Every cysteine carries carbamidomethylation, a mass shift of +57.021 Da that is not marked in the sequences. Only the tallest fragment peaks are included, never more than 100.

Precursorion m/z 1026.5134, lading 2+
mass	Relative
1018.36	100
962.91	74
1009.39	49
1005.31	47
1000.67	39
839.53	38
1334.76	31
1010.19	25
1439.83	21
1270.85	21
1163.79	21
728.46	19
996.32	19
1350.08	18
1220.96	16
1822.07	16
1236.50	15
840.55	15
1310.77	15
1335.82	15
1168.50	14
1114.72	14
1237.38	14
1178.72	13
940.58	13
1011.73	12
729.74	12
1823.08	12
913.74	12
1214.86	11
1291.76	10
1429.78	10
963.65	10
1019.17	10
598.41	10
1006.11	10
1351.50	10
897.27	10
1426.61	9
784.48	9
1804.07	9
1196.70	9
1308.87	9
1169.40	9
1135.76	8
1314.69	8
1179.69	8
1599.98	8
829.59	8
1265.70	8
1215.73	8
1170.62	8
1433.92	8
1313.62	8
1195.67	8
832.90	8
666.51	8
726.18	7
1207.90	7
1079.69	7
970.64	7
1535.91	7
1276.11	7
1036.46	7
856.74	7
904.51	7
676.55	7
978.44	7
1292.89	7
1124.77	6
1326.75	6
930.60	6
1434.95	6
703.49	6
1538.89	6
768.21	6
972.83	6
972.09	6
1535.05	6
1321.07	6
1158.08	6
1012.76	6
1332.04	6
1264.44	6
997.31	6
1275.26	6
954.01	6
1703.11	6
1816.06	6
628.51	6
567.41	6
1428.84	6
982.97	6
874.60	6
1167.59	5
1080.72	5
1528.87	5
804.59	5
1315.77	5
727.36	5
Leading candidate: NILIAVDGSHEAEWAFNR(+10) - very low, 30%
Ions assigned:
* 703.49 = y5
* 1018.36 = precursor-17^2+
* 1313.62 = y11
* 1535.91 = b14

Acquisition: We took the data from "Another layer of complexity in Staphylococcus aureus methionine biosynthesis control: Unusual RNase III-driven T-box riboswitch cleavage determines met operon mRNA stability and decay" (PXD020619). The specimen is from Staphylococcus aureus subsp. aureus str. Newman. Proteolytic enzyme: trypsin. Which fragmentation method? CID. Fragment tolerance: 0.5 m/z.